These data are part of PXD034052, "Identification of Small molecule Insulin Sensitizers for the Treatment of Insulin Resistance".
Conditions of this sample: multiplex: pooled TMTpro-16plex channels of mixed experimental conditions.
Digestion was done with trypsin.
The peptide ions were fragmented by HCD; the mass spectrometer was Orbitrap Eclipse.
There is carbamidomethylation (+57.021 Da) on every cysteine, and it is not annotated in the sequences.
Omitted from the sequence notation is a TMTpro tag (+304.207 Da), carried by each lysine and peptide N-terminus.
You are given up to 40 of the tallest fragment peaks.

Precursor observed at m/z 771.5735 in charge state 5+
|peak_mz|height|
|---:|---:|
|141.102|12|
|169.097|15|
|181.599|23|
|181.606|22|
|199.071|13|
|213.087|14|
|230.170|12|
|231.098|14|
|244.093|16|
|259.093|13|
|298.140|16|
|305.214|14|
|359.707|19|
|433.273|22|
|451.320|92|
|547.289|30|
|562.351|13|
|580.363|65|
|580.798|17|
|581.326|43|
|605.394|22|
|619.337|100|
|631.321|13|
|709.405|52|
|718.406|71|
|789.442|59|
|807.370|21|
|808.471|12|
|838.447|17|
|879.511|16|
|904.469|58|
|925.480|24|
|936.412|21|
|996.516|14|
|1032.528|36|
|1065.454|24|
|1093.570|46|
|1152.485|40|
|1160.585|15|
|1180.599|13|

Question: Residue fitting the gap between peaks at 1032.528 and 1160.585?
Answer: The gap equals 128.057 and corresponds to glutamine (Q), which has a residue mass of 128.059.

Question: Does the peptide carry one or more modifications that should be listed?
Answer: No, none to report.

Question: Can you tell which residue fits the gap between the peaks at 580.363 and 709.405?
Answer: The difference is 129.042, which corresponds to glutamate (E), residue mass 129.043.

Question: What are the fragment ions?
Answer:
141.102: int. PA-CO
169.097: int. PA
213.087: int. TE-H2O
231.098: int. TE
244.093: int. DQ
259.093: int. EE
298.140: int. PAE
305.214: tag ion
433.273: b1
451.320: y1
547.289: y7++
562.351: y2-H2O
580.363: y2
619.337: b3
709.405: y3
718.406: b4
789.442: b5
838.447: y4
904.469: b6
925.480: y5
996.516: y6
1032.528: b7
1093.570: y7
1160.585: b8
1180.599: y8

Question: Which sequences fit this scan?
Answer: QADVADQQTTELPAENGETENQSPASEEEK
Probability correct: 0.99
Also possible: none

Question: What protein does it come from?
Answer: Non-histone chromosomal protein HMG-14 (Hmgn1, P18608), residues 62 to 91.

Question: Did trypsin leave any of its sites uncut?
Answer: No missed sites.

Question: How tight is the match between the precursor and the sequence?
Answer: The mass error is +1.1 ppm, as the calculated m/z is 771.5727.